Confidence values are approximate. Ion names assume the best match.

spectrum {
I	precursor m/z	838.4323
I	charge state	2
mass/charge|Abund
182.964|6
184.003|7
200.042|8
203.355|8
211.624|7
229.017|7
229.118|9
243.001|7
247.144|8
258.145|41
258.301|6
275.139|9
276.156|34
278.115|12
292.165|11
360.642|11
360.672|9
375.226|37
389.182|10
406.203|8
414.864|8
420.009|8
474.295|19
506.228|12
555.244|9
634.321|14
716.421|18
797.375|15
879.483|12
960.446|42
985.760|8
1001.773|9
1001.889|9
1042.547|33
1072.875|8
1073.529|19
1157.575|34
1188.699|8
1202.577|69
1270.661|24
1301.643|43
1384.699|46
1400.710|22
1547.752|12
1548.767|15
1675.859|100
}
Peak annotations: y2 +EK at 276.156, y3 +V at 375.226, y4 +V at 474.295, y6 +LE at 716.421, y7 +Y at 879.483, y8 +Y at 1042.547, y9 +D at 1157.575, y10 +L at 1270.661, y11 +N at 1384.699, y12 +Y at 1547.752, b2 +KY at 292.165, b5 +NLD at 634.321, b6 +Y at 797.375, b7 +Y at 960.446, b8 +L at 1073.529, b9 +E at 1202.577, b10 +V at 1301.643, b11 +V at 1400.710, y2-H2O at 258.145, b2-NH3 at 275.139, b3-NH3 at 389.182, prec at 1675.859, int. LD at 229.118, int. YN at 278.115, int. YNLD at 506.228, int. LDYY at 555.244, y12 iso1 at 1548.767
Top candidate: KYNLDYYLEVVEK - 0.99
Molecular formula: C79H118N16O24 | Monoisotopic mass: 1674.8505 Da | Precursor mass error: -0.3 ppm | Explained intensity: 83% | Cleavages seen: 11 of 12 | Protein's organism: Saccharomyces cerevisiae | Measured neutral mass: 1674.850 Da | Residues whose order the peaks leave open: E12-K13

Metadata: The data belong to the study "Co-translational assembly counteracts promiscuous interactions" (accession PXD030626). The biological material was derived from Saccharomyces cerevisiae. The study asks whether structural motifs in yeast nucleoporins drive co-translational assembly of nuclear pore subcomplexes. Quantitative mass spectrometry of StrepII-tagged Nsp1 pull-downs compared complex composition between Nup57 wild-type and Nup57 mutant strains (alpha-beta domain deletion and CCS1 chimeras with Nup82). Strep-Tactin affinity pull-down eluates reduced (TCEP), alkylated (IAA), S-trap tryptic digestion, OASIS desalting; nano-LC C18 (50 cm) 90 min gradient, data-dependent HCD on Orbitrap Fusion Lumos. Sample details: material: affinity pull-down eluate. Enzyme used for proteolysis: trypsin. Instrument used: Orbitrap Fusion Lumos. Where isotope peaks gave a fragment's charge, it was converted to its singly charged m/z.